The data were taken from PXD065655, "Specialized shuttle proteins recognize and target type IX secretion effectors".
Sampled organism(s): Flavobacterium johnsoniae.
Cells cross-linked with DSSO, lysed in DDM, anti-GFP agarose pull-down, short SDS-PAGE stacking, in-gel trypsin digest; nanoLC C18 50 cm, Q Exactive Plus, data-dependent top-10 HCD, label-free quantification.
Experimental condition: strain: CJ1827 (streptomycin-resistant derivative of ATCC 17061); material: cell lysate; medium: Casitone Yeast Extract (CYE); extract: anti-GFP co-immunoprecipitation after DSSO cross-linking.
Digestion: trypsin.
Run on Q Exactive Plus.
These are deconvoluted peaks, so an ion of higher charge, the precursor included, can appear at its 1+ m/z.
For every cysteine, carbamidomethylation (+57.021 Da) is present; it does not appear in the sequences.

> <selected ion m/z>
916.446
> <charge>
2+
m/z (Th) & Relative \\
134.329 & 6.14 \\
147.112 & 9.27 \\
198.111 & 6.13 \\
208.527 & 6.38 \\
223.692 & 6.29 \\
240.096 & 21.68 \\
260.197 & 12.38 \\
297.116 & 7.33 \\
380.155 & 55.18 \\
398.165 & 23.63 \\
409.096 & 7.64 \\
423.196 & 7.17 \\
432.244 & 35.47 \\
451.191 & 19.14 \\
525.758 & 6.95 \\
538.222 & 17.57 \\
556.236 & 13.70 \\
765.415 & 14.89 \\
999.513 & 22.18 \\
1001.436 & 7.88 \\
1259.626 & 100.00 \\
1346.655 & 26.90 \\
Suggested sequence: QQGTASPYSFYGIGDIK [90%]
Chemical formula: C83H122N20O27
Monoisotopic mass: 1830.8788 Da
Protein match: Long-chain fatty acid transport protein (BKM63_08050, A0A1J7BVW5)
Species: Flavobacterium johnsoniae
Observed mass: 1830.877 Da
Order not shown by the fragments: Q1-A5, P7-Y8, S9-F10, Y11-I13, G14-D15
Labelled peaks: 147.112 is y1, 240.096 is b2-NH3, 260.197 is y2, 297.116 is b3-NH3, 398.165 is b4-NH3, 432.244 is y4, 556.236 is b6-NH3, 765.415 is y7, 999.513 is y9, 1259.626 is y11, 1346.655 is y12